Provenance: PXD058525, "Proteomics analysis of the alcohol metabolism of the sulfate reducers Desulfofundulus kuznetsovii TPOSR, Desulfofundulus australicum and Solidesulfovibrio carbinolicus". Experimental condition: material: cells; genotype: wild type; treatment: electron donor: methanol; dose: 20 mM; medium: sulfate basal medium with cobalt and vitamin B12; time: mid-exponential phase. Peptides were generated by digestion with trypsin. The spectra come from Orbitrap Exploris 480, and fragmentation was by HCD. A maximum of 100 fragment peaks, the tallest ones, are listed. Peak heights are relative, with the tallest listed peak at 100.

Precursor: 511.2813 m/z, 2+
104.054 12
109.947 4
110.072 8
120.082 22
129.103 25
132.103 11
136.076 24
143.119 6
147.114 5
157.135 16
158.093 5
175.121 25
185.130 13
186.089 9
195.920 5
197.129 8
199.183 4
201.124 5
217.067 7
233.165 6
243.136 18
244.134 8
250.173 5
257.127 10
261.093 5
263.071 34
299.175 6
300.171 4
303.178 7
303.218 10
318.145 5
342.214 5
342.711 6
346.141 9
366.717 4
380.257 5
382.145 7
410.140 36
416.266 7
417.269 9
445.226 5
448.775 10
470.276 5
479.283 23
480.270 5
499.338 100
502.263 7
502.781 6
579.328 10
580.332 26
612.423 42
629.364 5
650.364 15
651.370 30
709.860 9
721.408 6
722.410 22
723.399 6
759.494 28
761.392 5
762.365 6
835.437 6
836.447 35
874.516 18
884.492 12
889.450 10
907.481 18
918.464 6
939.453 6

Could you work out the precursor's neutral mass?
In daltons, 1020.548, from (m/z − 1.00728) × 2.

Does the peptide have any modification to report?
Yes, the peptide carries oxidation on M1.

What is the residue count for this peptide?
8 amino acid residues.

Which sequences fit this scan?
M(ox)DFLPVKR, 99%

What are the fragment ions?
104.054  M immonium
120.082  F immonium
158.093  y1-NH3
175.121  y1
250.173  y4++
263.071  b2
303.218  y2
346.141  b3-CH4SO
382.145  a3
410.140  b3
479.283  p-CH4SO++
499.338  y4
612.423  y5
759.494  y6
874.516  y7

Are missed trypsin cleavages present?
1, on the C-terminal side of K7.

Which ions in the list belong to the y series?
y1, y2, y4, y5, y6 and y7.